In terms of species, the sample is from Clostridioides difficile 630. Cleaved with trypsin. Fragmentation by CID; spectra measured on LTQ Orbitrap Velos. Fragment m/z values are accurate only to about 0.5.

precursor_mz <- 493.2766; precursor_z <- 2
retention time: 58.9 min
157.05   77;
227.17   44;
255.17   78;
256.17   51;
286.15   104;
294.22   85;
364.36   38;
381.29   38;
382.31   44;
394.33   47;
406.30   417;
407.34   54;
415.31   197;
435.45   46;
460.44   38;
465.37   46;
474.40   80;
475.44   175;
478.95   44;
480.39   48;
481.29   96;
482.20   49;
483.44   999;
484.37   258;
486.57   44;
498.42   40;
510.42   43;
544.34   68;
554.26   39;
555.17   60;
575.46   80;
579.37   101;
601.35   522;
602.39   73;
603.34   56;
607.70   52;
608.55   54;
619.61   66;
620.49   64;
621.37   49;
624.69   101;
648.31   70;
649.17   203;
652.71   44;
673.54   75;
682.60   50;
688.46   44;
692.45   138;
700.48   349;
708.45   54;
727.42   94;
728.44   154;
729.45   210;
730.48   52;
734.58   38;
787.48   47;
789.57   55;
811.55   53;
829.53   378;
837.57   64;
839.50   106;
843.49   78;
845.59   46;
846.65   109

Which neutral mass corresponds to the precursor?
Result 984.539 Da; calc: (m/z − 1.00728) × 2.

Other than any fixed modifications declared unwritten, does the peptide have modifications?
Modifications to report: none.

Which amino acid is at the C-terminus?
Lysine (K)

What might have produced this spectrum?
#1 GVEVGHIFK - near certain

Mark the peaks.
157.05 = b2, 286.15 = b3, 294.22 = y2, 406.30 = y7-H2O 2+, 407.34 = y3, 415.31 = y7 2+, 544.34 = y4, 579.37 = b6, 601.35 = y5, 602.39 = y5 13C, 692.45 = b7, 700.48 = y6, 829.53 = y7, 839.50 = b8